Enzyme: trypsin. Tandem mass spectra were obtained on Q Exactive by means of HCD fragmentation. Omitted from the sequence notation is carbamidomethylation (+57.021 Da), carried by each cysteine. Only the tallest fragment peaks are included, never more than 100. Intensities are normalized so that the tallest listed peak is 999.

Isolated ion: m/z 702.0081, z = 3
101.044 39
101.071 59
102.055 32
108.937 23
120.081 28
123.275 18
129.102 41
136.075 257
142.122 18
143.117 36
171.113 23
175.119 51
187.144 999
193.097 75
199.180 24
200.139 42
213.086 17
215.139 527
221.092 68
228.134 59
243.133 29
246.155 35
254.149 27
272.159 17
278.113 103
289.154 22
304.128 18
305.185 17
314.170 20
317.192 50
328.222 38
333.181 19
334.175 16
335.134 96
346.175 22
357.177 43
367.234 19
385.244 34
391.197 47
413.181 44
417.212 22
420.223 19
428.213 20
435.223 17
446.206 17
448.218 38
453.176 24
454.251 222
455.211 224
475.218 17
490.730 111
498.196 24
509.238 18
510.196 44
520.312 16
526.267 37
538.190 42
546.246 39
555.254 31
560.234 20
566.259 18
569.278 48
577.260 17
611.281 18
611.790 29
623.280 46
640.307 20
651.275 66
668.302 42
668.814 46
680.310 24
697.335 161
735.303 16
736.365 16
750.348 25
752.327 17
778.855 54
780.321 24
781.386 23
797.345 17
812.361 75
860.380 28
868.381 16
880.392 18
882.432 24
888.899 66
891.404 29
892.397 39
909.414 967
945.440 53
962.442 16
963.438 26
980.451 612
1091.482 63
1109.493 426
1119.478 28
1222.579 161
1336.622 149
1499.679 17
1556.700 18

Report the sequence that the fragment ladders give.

A precursor at m/z 702.0081 with charge 3+ means a neutral mass of 2103.002 Da.

Take water plus a proton (19.018) as the start and read the y series from the C-terminus:
y1 175.119: +156.101 = R
y2 246.155: +71.036 = A
y3 317.192: +71.037 = A
y4 454.251: +137.059 = H
y5 569.278: +115.027 = D
y6 697.335: +128.057 = Q
y7 812.361: +115.026 = D
y8 909.414: +97.053 = P
y9 980.451: +71.037 = A
y10 1109.493: +129.042 = E
y11 1222.579: +113.086 = L/I
y12 1336.622: +114.043 = N
y13 1499.679: +163.057 = Y
y14 1556.700: +57.021 = G
Spacing between the final y ion and MH+: 547.31 = unidentified residues

b series, N-terminal residue first, counted from a proton (1.007):
b2 215.139: +214.132 = perhaps L/I + T (order unknown)
b3 328.222: +113.083 = L/I
b4 385.244: +57.022 = G
b? 882.432: +497.188 = unidentified residues

The complement of y 1556.700 lies 163.07 from b 385.244: Y

What the steps support is <gap 214.132>LGYGYNLEAPDQDHAAR; they leave the rest open. Each L may be isoleucine.

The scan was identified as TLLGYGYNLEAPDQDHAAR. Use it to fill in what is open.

TL weighs 214.132, for the gap of 214.132.
The peptide's calculated mass is 2103.002 Da.

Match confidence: 0.99
Peak labels: y1 at 175.119, y2 at 246.155, y3 at 317.192, y4 at 454.251, y5 at 569.278, y6 at 697.335, y7 at 812.361, y8 at 909.414, y8++ at 455.211, y9 at 980.451, y9++ at 490.730, y10 at 1109.493, y10++ at 555.254, y11 at 1222.579, y11++ at 611.790, y12 at 1336.622, y12++ at 668.814, y13 at 1499.679, y13++ at 750.348, y14 at 1556.700, y14++ at 778.855, y15++ at 860.380, y16++ at 888.899, y17++ at 945.440, b2 at 215.139, b3 at 328.222, b4 at 385.244, b8 at 882.432, y6-NH3 at 680.310, y8-H2O at 891.404, y8-NH3 at 892.397, y8-H2O++ at 446.206, y9-H2O at 962.442, y10-H2O at 1091.482, y10-H2O++ at 546.246, y16-NH3++ at 880.392, b4-H2O at 367.234, a2 at 187.144, int LG-CO at 143.117, int LG at 171.113, int GY-CO at 193.097, int NL-CO at 200.139, int PD at 213.086, int GY at 221.092, int NL at 228.134, int LE at 243.133, int YN at 278.113, int LEA at 314.170, int LGY at 334.175, int GYN at 335.134, int NLE at 357.177, int YNL at 391.197, int NLEA at 428.213, int GYNL at 448.218, int YGYN at 498.196, immonium Q at 101.071, immonium E at 102.055, immonium Y at 136.075